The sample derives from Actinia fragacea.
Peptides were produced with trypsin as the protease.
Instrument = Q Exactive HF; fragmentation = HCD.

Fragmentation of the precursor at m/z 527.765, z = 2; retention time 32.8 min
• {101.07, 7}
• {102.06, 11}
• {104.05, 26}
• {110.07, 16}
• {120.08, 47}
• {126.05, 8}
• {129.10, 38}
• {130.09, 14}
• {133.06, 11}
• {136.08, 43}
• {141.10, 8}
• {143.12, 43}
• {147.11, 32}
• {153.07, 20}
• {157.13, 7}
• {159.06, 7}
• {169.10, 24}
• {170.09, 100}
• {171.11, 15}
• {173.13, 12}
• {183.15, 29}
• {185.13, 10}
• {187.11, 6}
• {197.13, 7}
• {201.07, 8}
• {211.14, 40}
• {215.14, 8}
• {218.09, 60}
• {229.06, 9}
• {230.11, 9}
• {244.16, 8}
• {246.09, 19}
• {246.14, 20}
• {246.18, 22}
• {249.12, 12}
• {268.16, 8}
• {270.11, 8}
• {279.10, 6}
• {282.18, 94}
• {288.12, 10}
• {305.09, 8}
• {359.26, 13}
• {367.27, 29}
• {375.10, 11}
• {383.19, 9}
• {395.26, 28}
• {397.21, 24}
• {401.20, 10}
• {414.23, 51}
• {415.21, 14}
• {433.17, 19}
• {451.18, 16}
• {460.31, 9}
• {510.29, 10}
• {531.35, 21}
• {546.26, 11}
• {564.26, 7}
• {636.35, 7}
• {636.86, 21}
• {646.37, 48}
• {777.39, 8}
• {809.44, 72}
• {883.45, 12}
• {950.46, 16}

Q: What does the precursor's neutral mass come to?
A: 1053.515 Da [(m/z − 1.00728) × 2].

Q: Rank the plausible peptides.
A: NMYDATIVK, firm

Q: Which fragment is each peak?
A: 147.11 (y1), 246.18 (y2), 359.26 (y3), 460.31 (y4), 531.35 (y5), 646.37 (y6), 809.44 (y7), 246.09 (b2), 129.10 (y1-H2O), 130.09 (y1-NH3), 229.06 (b2-NH3), 218.09 (a2), 270.11 (internal DAT-H2O), 288.12 (internal DAT), 401.20 (internal DATI), 451.18 (internal YDAT), 104.05 (M immonium), 136.08 (Y immonium)

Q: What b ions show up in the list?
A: b2.

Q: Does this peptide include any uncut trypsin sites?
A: None.

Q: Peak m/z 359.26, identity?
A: What appears at m/z 359.26 is y3, namely the last 3 residues (IVK), charge 1+.